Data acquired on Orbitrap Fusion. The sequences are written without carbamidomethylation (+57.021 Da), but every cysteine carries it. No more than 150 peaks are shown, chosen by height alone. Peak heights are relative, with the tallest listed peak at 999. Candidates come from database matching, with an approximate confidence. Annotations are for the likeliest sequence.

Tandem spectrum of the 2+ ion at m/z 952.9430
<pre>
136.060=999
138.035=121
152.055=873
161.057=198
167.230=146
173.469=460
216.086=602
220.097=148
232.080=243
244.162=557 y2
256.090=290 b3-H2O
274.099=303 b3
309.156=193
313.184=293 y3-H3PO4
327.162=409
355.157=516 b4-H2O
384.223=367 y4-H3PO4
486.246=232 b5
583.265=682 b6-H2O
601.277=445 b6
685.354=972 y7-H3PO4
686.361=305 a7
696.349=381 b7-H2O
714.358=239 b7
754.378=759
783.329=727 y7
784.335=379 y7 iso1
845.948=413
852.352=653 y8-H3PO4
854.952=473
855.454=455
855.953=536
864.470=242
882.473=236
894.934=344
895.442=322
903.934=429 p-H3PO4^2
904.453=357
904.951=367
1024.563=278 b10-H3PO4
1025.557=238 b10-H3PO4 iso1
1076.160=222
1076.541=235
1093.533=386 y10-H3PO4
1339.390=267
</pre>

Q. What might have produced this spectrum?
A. EGSVLDILKS[Phospho]PGFAS[Phospho]PK (99%)

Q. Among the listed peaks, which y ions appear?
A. y2 and y7.